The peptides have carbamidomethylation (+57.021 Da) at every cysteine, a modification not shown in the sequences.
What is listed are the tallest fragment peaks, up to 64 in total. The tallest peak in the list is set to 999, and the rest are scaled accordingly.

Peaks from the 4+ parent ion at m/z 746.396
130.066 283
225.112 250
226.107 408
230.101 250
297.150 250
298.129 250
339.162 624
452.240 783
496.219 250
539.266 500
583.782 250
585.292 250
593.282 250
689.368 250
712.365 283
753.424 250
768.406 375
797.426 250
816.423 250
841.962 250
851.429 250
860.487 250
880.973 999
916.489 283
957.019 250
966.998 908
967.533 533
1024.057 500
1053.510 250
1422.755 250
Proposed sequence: [-17.0265]-QLNLSAMPVLTAPQLIGLYICEENRR
Confidence: 0.60
Could also be: another sequence or form (confidence 0.40)
Precursor neutral mass: 2981.555 Da
Peaks accounted for: y12 2+ = 768.406, y14 2+ = 880.973, y15 2+ = 916.489, y16 2+ = 966.998, b3 = 339.162, b6-NH3 = 593.282

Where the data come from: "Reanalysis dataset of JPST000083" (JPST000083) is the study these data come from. Sample: Homo sapiens. Conditions of this sample: strain: 414C2 induced pluripotent stem cell line; material: cells. Enzymatic digestion was performed using trypsin. Recorded on TripleTOF 5600.